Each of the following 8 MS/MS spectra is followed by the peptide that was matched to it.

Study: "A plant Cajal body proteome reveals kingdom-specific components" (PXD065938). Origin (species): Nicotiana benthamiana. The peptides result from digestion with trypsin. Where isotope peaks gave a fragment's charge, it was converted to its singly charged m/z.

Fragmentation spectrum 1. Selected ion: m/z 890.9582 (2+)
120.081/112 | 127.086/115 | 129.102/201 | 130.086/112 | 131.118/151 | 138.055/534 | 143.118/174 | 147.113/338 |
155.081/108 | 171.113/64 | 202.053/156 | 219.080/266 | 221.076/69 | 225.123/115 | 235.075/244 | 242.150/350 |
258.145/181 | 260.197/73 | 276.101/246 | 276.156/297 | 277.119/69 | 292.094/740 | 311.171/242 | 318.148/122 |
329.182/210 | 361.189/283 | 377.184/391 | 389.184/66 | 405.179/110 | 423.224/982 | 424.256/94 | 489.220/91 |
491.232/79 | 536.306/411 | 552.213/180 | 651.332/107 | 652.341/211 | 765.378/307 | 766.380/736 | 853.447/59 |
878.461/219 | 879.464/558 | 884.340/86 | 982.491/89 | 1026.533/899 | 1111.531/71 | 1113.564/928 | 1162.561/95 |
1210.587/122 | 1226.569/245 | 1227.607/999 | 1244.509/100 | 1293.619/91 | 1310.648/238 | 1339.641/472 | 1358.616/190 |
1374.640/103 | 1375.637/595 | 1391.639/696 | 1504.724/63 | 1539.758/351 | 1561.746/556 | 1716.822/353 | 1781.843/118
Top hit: LQSILDEEAEM(+15.99)FVLK, 0.99
Calculated mass: 1779.8965 Da
Peak identities:
120.081/112 <imm(F)> | 127.086/115 <?> | 129.102/201 <y1-H2O> | 130.086/112 <y1-NH3> | 131.118/151 <?> | 138.055/534 <?> | 143.118/174 <?> | 147.113/338 <y1> |
155.081/108 <?> | 171.113/64 <?> | 202.053/156 <?> | 219.080/266 <?> | 221.076/69 <?> | 225.123/115 <b2-NH3> | 235.075/244 <?> | 242.150/350 <b2> |
258.145/181 <?> | 260.197/73 <y2> | 276.101/246 <?> | 276.156/297 <?> | 277.119/69 <?> | 292.094/740 <?> | 311.171/242 <b3-H2O> | 318.148/122 <?> |
329.182/210 <b3> | 361.189/283 <?> | 377.184/391 <?> | 389.184/66 <?> | 405.179/110 <?> | 423.224/982 <?> | 424.256/94 <b4-H2O> | 489.220/91 <?> |
491.232/79 <?> | 536.306/411 <?> | 552.213/180 <?> | 651.332/107 <?> | 652.341/211 <?> | 765.378/307 <y6-NH3> | 766.380/736 <?> | 853.447/59 <y7> |
878.461/219 <?> | 879.464/558 <?> | 884.340/86 <?> | 982.491/89 <y8> | 1026.533/899 <?> | 1111.531/71 <y9> | 1113.564/928 <?> | 1162.561/95 <y10-CH4SO> |
1210.587/122 <?> | 1226.569/245 <y10> | 1227.607/999 <?> | 1244.509/100 <?> | 1293.619/91 <?> | 1310.648/238 <?> | 1339.641/472 <y11> | 1358.616/190 <?> |
1374.640/103 <?> | 1375.637/595 <?> | 1391.639/696 <?> | 1504.724/63 <?> | 1539.758/351 <y13> | 1561.746/556 <?> | 1716.822/353 <?> | 1781.843/118 <?>

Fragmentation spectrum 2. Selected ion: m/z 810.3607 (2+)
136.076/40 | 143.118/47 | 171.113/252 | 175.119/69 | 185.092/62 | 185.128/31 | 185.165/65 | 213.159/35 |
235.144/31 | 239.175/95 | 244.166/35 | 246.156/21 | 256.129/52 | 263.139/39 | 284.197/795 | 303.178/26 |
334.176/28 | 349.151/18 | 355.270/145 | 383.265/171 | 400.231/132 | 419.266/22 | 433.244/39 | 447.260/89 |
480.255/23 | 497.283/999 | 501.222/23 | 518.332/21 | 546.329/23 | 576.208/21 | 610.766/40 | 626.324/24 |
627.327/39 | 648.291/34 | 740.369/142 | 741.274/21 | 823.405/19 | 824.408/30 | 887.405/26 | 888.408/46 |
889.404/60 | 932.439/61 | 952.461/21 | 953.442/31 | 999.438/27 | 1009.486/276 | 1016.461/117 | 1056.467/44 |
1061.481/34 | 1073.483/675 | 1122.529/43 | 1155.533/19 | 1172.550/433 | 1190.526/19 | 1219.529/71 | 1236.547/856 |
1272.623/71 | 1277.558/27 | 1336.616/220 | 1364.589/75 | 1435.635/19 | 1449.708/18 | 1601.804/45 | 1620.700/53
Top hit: (+42.01)-AAASSEEGQVFGC(+57.02)HK, 0.90
Calculated mass: 1618.7046 Da
Peak identities:
136.076/40 <?> | 143.118/47 <?> | 171.113/252 <?> | 175.119/69 <?> | 185.092/62 <b2> | 185.128/31 <?> | 185.165/65 <?> | 213.159/35 <?> |
235.144/31 <?> | 239.175/95 <?> | 244.166/35 <?> | 246.156/21 <?> | 256.129/52 <b3> | 263.139/39 <?> | 284.197/795 <?> | 303.178/26 <?> |
334.176/28 <?> | 349.151/18 <?> | 355.270/145 <?> | 383.265/171 <?> | 400.231/132 <?> | 419.266/22 <?> | 433.244/39 <?> | 447.260/89 <?> |
480.255/23 <?> | 497.283/999 <?> | 501.222/23 <y4> | 518.332/21 <?> | 546.329/23 <?> | 576.208/21 <?> | 610.766/40 <?> | 626.324/24 <?> |
627.327/39 <?> | 648.291/34 <y5> | 740.369/142 <?> | 741.274/21 <?> | 823.405/19 <?> | 824.408/30 <?> | 887.405/26 <?> | 888.408/46 <?> |
889.404/60 <?> | 932.439/61 <y8> | 952.461/21 <?> | 953.442/31 <?> | 999.438/27 <?> | 1009.486/276 <?> | 1016.461/117 <?> | 1056.467/44 <?> |
1061.481/34 <y9> | 1073.483/675 <?> | 1122.529/43 <?> | 1155.533/19 <?> | 1172.550/433 <?> | 1190.526/19 <y10> | 1219.529/71 <?> | 1236.547/856 <?> |
1272.623/71 <?> | 1277.558/27 <y11> | 1336.616/220 <?> | 1364.589/75 <y12> | 1435.635/19 <y13> | 1449.708/18 <?> | 1601.804/45 <?> | 1620.700/53 <?>

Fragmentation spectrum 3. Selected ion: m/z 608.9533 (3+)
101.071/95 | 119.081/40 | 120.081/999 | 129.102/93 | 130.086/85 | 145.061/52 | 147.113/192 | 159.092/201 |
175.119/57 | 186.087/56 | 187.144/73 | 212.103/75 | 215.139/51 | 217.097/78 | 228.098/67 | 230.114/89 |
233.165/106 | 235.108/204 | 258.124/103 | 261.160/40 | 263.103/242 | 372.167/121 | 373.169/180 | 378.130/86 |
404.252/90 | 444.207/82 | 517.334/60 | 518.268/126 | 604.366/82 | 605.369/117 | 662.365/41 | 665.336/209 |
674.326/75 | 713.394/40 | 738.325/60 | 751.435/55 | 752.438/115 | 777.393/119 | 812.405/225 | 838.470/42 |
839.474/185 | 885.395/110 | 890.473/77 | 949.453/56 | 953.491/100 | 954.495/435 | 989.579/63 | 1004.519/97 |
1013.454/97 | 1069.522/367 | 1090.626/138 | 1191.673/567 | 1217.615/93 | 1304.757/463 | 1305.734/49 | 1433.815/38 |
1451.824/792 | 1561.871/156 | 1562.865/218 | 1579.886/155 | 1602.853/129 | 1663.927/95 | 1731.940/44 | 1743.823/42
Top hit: M(+15.99)PQLHDFQFFNTQR, 0.90
Calculated mass: 1823.8413 Da
Peak identities:
101.071/95 <imm(Q)> | 119.081/40 <?> | 120.081/999 <imm(F)> | 129.102/93 <?> | 130.086/85 <?> | 145.061/52 <?> | 147.113/192 <?> | 159.092/201 <?> |
175.119/57 <y1> | 186.087/56 <?> | 187.144/73 <?> | 212.103/75 <?> | 215.139/51 <?> | 217.097/78 <?> | 228.098/67 <?> | 230.114/89 <?> |
233.165/106 <?> | 235.108/204 <?> | 258.124/103 <?> | 261.160/40 <?> | 263.103/242 <?> | 372.167/121 <?> | 373.169/180 <?> | 378.130/86 <?> |
404.252/90 <?> | 444.207/82 <?> | 517.334/60 <?> | 518.268/126 <y4> | 604.366/82 <?> | 605.369/117 <?> | 662.365/41 <?> | 665.336/209 <y5> |
674.326/75 <b6-CH4SO> | 713.394/40 <?> | 738.325/60 <b6> | 751.435/55 <?> | 752.438/115 <?> | 777.393/119 <?> | 812.405/225 <y6> | 838.470/42 <?> |
839.474/185 <?> | 885.395/110 <b7> | 890.473/77 <?> | 949.453/56 <b8-CH4SO> | 953.491/100 <?> | 954.495/435 <?> | 989.579/63 <?> | 1004.519/97 <?> |
1013.454/97 <b8> | 1069.522/367 <y8-H2O> | 1090.626/138 <?> | 1191.673/567 <?> | 1217.615/93 <?> | 1304.757/463 <?> | 1305.734/49 <?> | 1433.815/38 <?> |
1451.824/792 <?> | 1561.871/156 <?> | 1562.865/218 <?> | 1579.886/155 <?> | 1602.853/129 <?> | 1663.927/95 <?> | 1731.940/44 <?> | 1743.823/42 <?>

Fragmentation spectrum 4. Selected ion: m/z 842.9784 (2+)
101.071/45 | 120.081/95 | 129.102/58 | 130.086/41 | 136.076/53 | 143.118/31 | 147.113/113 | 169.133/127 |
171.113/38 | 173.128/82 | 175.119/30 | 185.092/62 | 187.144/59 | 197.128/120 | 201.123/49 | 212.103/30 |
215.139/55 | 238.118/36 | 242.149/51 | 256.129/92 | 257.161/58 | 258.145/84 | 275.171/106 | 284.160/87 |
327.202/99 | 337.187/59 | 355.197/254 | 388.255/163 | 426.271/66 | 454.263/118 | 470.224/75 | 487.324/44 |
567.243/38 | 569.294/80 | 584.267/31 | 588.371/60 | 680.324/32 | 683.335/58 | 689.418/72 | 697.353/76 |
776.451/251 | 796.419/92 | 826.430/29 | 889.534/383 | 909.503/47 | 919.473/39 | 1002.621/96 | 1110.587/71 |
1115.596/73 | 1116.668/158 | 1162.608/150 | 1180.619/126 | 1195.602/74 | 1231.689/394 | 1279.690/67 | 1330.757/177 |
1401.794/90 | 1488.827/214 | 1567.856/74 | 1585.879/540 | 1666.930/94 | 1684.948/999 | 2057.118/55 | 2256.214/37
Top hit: VPSAVDNILSTTVLQK, 0.99
Calculated mass: 1683.9407 Da
Peak identities:
101.071/45 <imm(Q)> | 120.081/95 <?> | 129.102/58 <y1-H2O> | 130.086/41 <y1-NH3> | 136.076/53 <?> | 143.118/31 <AV-CO internal> | 147.113/113 <y1> | 169.133/127 <a2> |
171.113/38 <AV internal> | 173.128/82 <LS-CO internal> | 175.119/30 <?> | 185.092/62 <PS internal> | 187.144/59 <?> | 197.128/120 <b2> | 201.123/49 <LS internal> | 212.103/30 <?> |
215.139/55 <?> | 238.118/36 <PSA-H2O internal> | 242.149/51 <LQ internal> | 256.129/92 <PSA internal> | 257.161/58 <y2-H2O> | 258.145/84 <y2-NH3> | 275.171/106 <y2> | 284.160/87 <b3> |
327.202/99 <a4> | 337.187/59 <b4-H2O> | 355.197/254 <b4> | 388.255/163 <y3> | 426.271/66 <a5> | 454.263/118 <b5> | 470.224/75 <PSAVD internal> | 487.324/44 <y4> |
567.243/38 <?> | 569.294/80 <b6> | 584.267/31 <PSAVDN internal> | 588.371/60 <y5> | 680.324/32 <?> | 683.335/58 <b7> | 689.418/72 <y6> | 697.353/76 <?> |
776.451/251 <y7> | 796.419/92 <b8> | 826.430/29 <?> | 889.534/383 <y8> | 909.503/47 <b9> | 919.473/39 <?> | 1002.621/96 <y9> | 1110.587/71 <?> |
1115.596/73 <?> | 1116.668/158 <y10> | 1162.608/150 <?> | 1180.619/126 <b12-H2O> | 1195.602/74 <?> | 1231.689/394 <y11> | 1279.690/67 <b13-H2O> | 1330.757/177 <y12> |
1401.794/90 <y13> | 1488.827/214 <y14> | 1567.856/74 <y15-H2O> | 1585.879/540 <y15> | 1666.930/94 <?> | 1684.948/999 <p> | 2057.118/55 <?> | 2256.214/37 <?>

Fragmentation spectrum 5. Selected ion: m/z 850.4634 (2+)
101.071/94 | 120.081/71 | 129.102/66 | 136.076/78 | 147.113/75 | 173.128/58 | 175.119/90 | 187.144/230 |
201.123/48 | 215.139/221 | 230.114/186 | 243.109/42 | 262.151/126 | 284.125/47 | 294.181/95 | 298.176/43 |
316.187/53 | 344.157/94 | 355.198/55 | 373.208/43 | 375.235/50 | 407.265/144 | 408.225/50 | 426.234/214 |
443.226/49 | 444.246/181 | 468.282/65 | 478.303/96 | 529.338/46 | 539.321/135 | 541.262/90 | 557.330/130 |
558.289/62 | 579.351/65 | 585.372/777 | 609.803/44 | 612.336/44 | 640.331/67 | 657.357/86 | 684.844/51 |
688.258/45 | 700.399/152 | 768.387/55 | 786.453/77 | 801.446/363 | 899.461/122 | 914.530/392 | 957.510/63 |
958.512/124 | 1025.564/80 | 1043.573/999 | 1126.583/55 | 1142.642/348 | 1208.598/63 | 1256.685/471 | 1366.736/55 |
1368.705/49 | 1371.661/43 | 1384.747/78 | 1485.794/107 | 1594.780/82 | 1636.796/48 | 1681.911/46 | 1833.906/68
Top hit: TLTQNVELTDPIISR, 0.99
Calculated mass: 1698.9152 Da
Peak identities:
101.071/94 <imm(Q)> | 120.081/71 <?> | 129.102/66 <?> | 136.076/78 <?> | 147.113/75 <?> | 173.128/58 <IS-CO internal> | 175.119/90 <y1> | 187.144/230 <a2> |
201.123/48 <IS internal> | 215.139/221 <b2> | 230.114/186 <TQ internal> | 243.109/42 <QN internal> | 262.151/126 <y2> | 284.125/47 <?> | 294.181/95 <?> | 298.176/43 <b3-H2O> |
316.187/53 <b3> | 344.157/94 <TQN internal> | 355.198/55 <?> | 373.208/43 <?> | 375.235/50 <y3> | 407.265/144 <?> | 408.225/50 <?> | 426.234/214 <b4-H2O> |
443.226/49 <TQNV internal> | 444.246/181 <b4> | 468.282/65 <?> | 478.303/96 <?> | 529.338/46 <?> | 539.321/135 <?> | 541.262/90 <b5-NH3> | 557.330/130 <?> |
558.289/62 <b5> | 579.351/65 <?> | 585.372/777 <y5> | 609.803/44 <?> | 612.336/44 <?> | 640.331/67 <b6-NH3> | 657.357/86 <b6> | 684.844/51 <?> |
688.258/45 <?> | 700.399/152 <y6> | 768.387/55 <b7-H2O> | 786.453/77 <?> | 801.446/363 <y7> | 899.461/122 <?> | 914.530/392 <y8> | 957.510/63 <?> |
958.512/124 <?> | 1025.564/80 <y9-H2O> | 1043.573/999 <y9> | 1126.583/55 <?> | 1142.642/348 <y10> | 1208.598/63 <?> | 1256.685/471 <y11> | 1366.736/55 <y12-H2O> |
1368.705/49 <?> | 1371.661/43 <?> | 1384.747/78 <y12> | 1485.794/107 <y13> | 1594.780/82 <?> | 1636.796/48 <?> | 1681.911/46 <?> | 1833.906/68 <?>

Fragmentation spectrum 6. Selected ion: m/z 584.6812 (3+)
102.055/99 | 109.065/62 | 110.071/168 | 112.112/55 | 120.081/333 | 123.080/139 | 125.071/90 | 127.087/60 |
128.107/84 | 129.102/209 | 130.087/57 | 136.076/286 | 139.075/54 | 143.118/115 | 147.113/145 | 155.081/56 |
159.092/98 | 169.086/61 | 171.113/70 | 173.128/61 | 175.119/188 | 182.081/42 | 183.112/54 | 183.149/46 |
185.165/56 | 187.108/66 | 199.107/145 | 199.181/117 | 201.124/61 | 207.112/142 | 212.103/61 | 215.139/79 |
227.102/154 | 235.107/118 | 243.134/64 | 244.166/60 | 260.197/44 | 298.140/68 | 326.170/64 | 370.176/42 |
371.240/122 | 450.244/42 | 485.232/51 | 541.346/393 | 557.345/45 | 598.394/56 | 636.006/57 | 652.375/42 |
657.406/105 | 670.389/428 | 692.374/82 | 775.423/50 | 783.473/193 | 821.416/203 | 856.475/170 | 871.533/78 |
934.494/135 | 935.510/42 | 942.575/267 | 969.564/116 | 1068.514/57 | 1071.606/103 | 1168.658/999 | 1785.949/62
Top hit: LKDLLDTGLLEGLPVR, 0.90
Calculated mass: 1751.0193 Da
Peak identities:
102.055/99 <imm(E)> | 109.065/62 <?> | 110.071/168 <?> | 112.112/55 <?> | 120.081/333 <?> | 123.080/139 <?> | 125.071/90 <?> | 127.087/60 <?> |
128.107/84 <?> | 129.102/209 <?> | 130.087/57 <?> | 136.076/286 <?> | 139.075/54 <?> | 143.118/115 <?> | 147.113/145 <?> | 155.081/56 <?> |
159.092/98 <?> | 169.086/61 <?> | 171.113/70 <?> | 173.128/61 <?> | 175.119/188 <y1> | 182.081/42 <?> | 183.112/54 <?> | 183.149/46 <?> |
185.165/56 <?> | 187.108/66 <?> | 199.107/145 <?> | 199.181/117 <?> | 201.124/61 <?> | 207.112/142 <?> | 212.103/61 <?> | 215.139/79 <?> |
227.102/154 <?> | 235.107/118 <?> | 243.134/64 <?> | 244.166/60 <?> | 260.197/44 <?> | 298.140/68 <?> | 326.170/64 <?> | 370.176/42 <?> |
371.240/122 <y3> | 450.244/42 <?> | 485.232/51 <?> | 541.346/393 <y5> | 557.345/45 <?> | 598.394/56 <?> | 636.006/57 <?> | 652.375/42 <y6-H2O> |
657.406/105 <?> | 670.389/428 <y6> | 692.374/82 <?> | 775.423/50 <?> | 783.473/193 <y7> | 821.416/203 <?> | 856.475/170 <b8> | 871.533/78 <?> |
934.494/135 <?> | 935.510/42 <?> | 942.575/267 <?> | 969.564/116 <b9> | 1068.514/57 <?> | 1071.606/103 <?> | 1168.658/999 <?> | 1785.949/62 <?>

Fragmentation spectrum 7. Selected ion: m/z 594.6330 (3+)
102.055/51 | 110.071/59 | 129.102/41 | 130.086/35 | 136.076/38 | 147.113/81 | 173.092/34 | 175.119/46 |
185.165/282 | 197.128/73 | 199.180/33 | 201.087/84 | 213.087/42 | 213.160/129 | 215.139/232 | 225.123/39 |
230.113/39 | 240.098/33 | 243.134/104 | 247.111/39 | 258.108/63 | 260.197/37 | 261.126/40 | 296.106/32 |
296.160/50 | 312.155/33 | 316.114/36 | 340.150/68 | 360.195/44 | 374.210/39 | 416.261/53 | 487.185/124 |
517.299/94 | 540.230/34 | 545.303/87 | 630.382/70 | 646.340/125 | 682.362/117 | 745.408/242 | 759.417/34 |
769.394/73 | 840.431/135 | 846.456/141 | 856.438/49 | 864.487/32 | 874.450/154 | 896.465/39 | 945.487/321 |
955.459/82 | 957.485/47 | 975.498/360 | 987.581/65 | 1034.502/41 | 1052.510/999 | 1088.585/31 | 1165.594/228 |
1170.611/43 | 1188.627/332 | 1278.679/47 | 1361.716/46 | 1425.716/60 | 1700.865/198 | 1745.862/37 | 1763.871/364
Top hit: QEVM(+15.99)LLPDASHEALGR, 0.99
Calculated mass: 1780.8778 Da
Peak identities:
102.055/51 <imm(E)> | 110.071/59 <imm(H)> | 129.102/41 <?> | 130.086/35 <?> | 136.076/38 <?> | 147.113/81 <?> | 173.092/34 <?> | 175.119/46 <y1> |
185.165/282 <?> | 197.128/73 <?> | 199.180/33 <?> | 201.087/84 <?> | 213.087/42 <?> | 213.160/129 <?> | 215.139/232 <?> | 225.123/39 <?> |
230.113/39 <a2> | 240.098/33 <b2-H2O> | 243.134/104 <?> | 247.111/39 <?> | 258.108/63 <b2> | 260.197/37 <?> | 261.126/40 <?> | 296.106/32 <?> |
296.160/50 <?> | 312.155/33 <?> | 316.114/36 <?> | 340.150/68 <b3-NH3> | 360.195/44 <VM(+15.99)L internal> | 374.210/39 <M(+15.99)LL internal> | 416.261/53 <y4> | 487.185/124 <b4-NH3> |
517.299/94 <?> | 540.230/34 <?> | 545.303/87 <y5> | 630.382/70 <?> | 646.340/125 <?> | 682.362/117 <y6> | 745.408/242 <?> | 759.417/34 <?> |
769.394/73 <y7> | 840.431/135 <y8> | 846.456/141 <?> | 856.438/49 <?> | 864.487/32 <?> | 874.450/154 <?> | 896.465/39 <?> | 945.487/321 <?> |
955.459/82 <y9> | 957.485/47 <?> | 975.498/360 <?> | 987.581/65 <?> | 1034.502/41 <y10-H2O> | 1052.510/999 <y10> | 1088.585/31 <?> | 1165.594/228 <y11> |
1170.611/43 <?> | 1188.627/332 <?> | 1278.679/47 <y12> | 1361.716/46 <y13-CH4SO> | 1425.716/60 <y13> | 1700.865/198 <?> | 1745.862/37 <?> | 1763.871/364 <?>

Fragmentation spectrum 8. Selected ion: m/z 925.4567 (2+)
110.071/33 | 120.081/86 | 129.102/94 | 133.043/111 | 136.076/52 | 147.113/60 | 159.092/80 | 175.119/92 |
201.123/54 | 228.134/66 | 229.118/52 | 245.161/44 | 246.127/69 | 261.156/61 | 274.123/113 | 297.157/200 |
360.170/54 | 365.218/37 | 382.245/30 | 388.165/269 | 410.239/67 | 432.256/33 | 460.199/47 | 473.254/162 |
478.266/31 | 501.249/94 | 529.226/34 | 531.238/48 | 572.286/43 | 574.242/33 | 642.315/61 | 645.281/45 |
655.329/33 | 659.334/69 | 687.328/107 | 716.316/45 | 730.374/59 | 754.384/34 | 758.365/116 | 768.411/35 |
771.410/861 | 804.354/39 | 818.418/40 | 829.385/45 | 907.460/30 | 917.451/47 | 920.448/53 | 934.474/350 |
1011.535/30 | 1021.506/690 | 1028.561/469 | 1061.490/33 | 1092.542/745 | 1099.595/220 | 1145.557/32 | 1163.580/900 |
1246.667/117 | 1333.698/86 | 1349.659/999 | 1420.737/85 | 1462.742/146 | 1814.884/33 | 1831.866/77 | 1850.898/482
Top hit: GGIC(+57.02)IWAASYPGNAASVR, 0.99
Calculated mass: 1848.8941 Da
Peak identities:
110.071/33 <?> | 120.081/86 <?> | 129.102/94 <?> | 133.043/111 <imm(C(cam))> | 136.076/52 <imm(Y)> | 147.113/60 <?> | 159.092/80 <imm(W)> | 175.119/92 <y1> |
201.123/54 <?> | 228.134/66 <b3> | 229.118/52 <?> | 245.161/44 <?> | 246.127/69 <IC(+57.02)-CO internal> | 261.156/61 <?> | 274.123/113 <IC(+57.02) internal> | 297.157/200 <?> |
360.170/54 <a4> | 365.218/37 <?> | 382.245/30 <?> | 388.165/269 <b4> | 410.239/67 <?> | 432.256/33 <y4> | 460.199/47 <C(+57.02)IW internal> | 473.254/162 <a5> |
478.266/31 <?> | 501.249/94 <b5> | 529.226/34 <?> | 531.238/48 <C(+57.02)IWA internal> | 572.286/43 <?> | 574.242/33 <?> | 642.315/61 <?> | 645.281/45 <?> |
655.329/33 <?> | 659.334/69 <a6> | 687.328/107 <b6> | 716.316/45 <?> | 730.374/59 <a7> | 754.384/34 <y8-NH3> | 758.365/116 <b7> | 768.411/35 <?> |
771.410/861 <y8> | 804.354/39 <?> | 818.418/40 <?> | 829.385/45 <?> | 907.460/30 <?> | 917.451/47 <y9-NH3> | 920.448/53 <?> | 934.474/350 <y9> |
1011.535/30 <?> | 1021.506/690 <y10> | 1028.561/469 <?> | 1061.490/33 <b10-H2O> | 1092.542/745 <y11> | 1099.595/220 <?> | 1145.557/32 <?> | 1163.580/900 <y12> |
1246.667/117 <?> | 1333.698/86 <?> | 1349.659/999 <y13> | 1420.737/85 <?> | 1462.742/146 <y14> | 1814.884/33 <?> | 1831.866/77 <?> | 1850.898/482 <?>